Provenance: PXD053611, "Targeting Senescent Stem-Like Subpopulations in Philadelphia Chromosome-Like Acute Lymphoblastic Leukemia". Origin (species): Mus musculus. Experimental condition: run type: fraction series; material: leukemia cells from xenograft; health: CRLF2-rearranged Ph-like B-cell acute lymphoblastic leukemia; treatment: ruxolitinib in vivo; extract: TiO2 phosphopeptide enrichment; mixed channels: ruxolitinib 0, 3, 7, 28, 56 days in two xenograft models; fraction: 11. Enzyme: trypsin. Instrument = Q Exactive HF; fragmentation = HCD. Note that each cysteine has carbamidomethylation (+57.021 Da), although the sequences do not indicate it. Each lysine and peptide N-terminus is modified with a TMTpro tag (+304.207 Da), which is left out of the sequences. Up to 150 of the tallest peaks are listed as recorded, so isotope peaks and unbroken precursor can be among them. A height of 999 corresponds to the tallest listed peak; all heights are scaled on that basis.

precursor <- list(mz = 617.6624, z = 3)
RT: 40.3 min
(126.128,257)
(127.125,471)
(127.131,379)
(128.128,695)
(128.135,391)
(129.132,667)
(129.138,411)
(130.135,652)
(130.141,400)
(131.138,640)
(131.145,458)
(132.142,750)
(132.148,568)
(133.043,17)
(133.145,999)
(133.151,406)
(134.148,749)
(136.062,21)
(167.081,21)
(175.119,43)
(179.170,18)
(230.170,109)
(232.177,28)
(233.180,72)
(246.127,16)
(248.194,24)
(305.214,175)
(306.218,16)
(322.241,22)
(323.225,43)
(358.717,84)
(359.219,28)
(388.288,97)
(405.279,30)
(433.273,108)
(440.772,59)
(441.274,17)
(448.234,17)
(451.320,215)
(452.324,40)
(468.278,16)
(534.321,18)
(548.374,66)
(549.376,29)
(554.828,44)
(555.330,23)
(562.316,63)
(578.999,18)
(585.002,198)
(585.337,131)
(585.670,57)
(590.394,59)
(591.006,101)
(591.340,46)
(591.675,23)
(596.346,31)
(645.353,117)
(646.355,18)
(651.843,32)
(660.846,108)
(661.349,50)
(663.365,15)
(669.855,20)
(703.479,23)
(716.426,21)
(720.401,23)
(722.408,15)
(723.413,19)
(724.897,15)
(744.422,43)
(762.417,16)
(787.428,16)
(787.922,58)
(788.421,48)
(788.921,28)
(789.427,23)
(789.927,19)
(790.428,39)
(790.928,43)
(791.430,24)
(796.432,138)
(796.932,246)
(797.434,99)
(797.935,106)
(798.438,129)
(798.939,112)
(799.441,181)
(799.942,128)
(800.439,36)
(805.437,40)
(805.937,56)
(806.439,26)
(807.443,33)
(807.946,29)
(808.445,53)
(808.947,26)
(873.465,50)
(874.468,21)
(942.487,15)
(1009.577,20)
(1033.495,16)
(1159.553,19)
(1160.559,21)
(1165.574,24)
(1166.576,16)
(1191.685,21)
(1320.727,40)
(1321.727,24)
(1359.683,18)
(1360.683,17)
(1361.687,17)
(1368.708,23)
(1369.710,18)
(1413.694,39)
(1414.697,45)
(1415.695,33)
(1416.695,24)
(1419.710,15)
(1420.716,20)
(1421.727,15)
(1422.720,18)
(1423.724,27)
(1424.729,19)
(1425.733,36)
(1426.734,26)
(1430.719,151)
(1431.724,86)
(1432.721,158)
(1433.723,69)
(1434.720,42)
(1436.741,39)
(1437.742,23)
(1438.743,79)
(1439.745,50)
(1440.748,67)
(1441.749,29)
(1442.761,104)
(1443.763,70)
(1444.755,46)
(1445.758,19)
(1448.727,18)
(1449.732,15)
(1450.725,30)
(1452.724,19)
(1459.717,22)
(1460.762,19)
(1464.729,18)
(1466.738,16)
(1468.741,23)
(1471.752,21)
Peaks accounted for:
y1 +K 451.320
y4^2 +CLR 440.772
y5 +E 1009.577
y6^2 +V 554.828
b1 +Q 433.273
b2 +E 562.316
y2-NH3 590.394
y3-NH3 703.479
y7-H3PO4 1191.685
y7-H3PO4^2 596.346
y8-H3PO4 1320.727
b3-H3PO4 645.353
b4-H3PO4 744.422
b5-H3PO4 873.465
b6-H3PO4 1033.495
b8-H3PO4^2 651.843
a1 405.279
a2 534.321
parent-H3PO4^3 585.002
immonium C(cam) 133.043
whole tag 305.214
reporter 126.128
reporter 127.125
reporter 127.131
reporter 128.128
reporter 128.135
reporter 129.132
reporter 129.138
reporter 130.135
reporter 130.141
reporter 131.138
reporter 131.145
reporter 132.142
reporter 132.148
reporter 133.145
reporter 133.151
reporter 134.148
whole tag+i 306.218
y4^2+i 441.274
y1+i 452.324
y6^2+i 555.330
parent-H3PO4^3+i 585.337
parent-H3PO4^3+2i 585.670
b3-H3PO4+i 646.355
b5-H3PO4+i 874.468
y8-H3PO4+i 1321.727
What it could be:
- QET[+79.9663]VECLRK: very high
PTMs: phosphorylation on T3; Molecular formula: C63[13C]14H134N17[15N]4O26PS; Mass error: +1.9 ppm; Bonds covered: 6 of 8; Species: Mus musculus; Measured neutral mass: 1849.965 Da